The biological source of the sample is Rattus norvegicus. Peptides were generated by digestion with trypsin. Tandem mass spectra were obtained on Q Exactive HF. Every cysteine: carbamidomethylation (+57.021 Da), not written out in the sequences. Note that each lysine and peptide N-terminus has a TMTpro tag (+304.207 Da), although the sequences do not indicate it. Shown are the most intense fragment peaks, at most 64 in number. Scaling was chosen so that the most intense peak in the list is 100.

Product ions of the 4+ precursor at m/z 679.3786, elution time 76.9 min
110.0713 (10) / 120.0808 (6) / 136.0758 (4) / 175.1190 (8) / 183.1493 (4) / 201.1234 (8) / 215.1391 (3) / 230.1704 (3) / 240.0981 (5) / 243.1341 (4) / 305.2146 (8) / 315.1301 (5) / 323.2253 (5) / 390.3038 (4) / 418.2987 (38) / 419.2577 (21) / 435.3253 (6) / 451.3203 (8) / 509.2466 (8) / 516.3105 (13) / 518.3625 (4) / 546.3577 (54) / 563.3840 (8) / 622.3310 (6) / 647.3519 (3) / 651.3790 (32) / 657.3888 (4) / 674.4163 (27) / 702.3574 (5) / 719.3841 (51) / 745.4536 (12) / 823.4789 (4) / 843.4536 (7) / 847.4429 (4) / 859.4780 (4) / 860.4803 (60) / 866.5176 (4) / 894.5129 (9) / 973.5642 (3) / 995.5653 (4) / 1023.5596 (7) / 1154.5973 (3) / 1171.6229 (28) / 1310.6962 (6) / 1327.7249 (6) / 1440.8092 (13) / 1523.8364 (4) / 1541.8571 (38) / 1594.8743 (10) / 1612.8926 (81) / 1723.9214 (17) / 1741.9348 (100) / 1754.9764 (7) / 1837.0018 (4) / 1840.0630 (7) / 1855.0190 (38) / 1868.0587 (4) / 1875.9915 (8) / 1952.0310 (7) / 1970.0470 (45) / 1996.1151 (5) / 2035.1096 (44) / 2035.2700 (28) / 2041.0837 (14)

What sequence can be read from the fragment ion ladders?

At charge 4+, a precursor m/z of 679.3786 gives a neutral mass of 2713.485 Da.

y ladder as read from the C-terminus, with water plus a proton (19.018) as the base:
y1 175.1190: +156.1012 = R
y(n) 509.2466: +334.1276 = a gap that this step does not resolve
y(n) 622.3310: +113.0844 = L/I
y(n) 719.3841: +97.0531 = P
y(n) 847.4429: +128.0588 = Q
y(n) 1171.6229: +324.1800 = a gap that this step does not resolve
y(n) 1327.7249: +156.1020 = R
y(n) 1440.8092: +113.0843 = L/I
y(n) 1541.8571: +101.0479 = T
y(n) 1612.8926: +71.0355 = A
y(n) 1741.9348: +129.0422 = E
y(n) 1855.0190: +113.0842 = L/I
y(n) 1970.0470: +115.0280 = D
y(n) 2041.0837: +71.0367 = A
Delta mass, final y ion to intact peptide (MH+): 673.41 = a gap that this step does not resolve

The b series goes from the N-terminus, and its starting value is a proton (1.007):
b1 418.2987: +417.2914 = L/I with the terminal +304.21
b2 546.3577: +128.0590 = Q
b3 674.4163: +128.0586 = Q
b4 745.4536: +71.0373 = A
b5 860.4803: +115.0267 = D
b6 973.5642: +113.0839 = L/I
b(n) 1754.9764: +781.4122 = a gap that this step does not resolve
b(n) 1868.0587: +113.0823 = L/I
b(n) 1996.1151: +128.0564 = Q

From b 1754.9764, y 1171.6229 and the neutral mass: 211.10 = a gap, perhaps N + P

So far the sequence reads LQQADLEATLR<211.10>LQPL<334.1276>R, with masses in place of the unread parts. L is written for L/I.

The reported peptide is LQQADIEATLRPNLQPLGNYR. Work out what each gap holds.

PN accounts for the 211.10 gap (calc. 211.096).
GNY accounts for the 334.1276 gap (calc. 334.128).
Its calculated mass is 2713.484 Da, and the precursor gives 2713.485.

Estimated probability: 0.99
Annotated peaks: y1+ 175.1190, y4+ 509.2466, y5+ 622.3310, y6+ 719.3841, y7+ 847.4429, y10+ 1171.6229, y11+ 1327.7249, y12+ 1440.8092, y13+ 1541.8571, y14+ 1612.8926, y15+ 1741.9348, y16+ 1855.0190, y17+ 1970.0470, y18+ 2041.0837, b1+ 418.2987, b2+ 546.3577, b3+ 674.4163, b4+ 745.4536, b5+ 860.4803, b6+ 973.5642, b13+ 1754.9764, b14+ 1868.0587, b15+ 1996.1151, y6-NH3+ 702.3574, y10-NH3+ 1154.5973, y11-NH3+ 1310.6962, y13-H2O+ 1523.8364, y14-H2O+ 1594.8743, y15-H2O+ 1723.9214, y16-H2O+ 1837.0018, y17-H2O+ 1952.0310, b3-NH3+ 657.3888, b5-NH3+ 843.4536, a1+ 390.3038, a2+ 518.3625, a14+ 1840.0630, internal TL 215.1391, internal IE 243.1341, internal QAD 315.1301, immonium Y 136.0758, whole tag 305.2146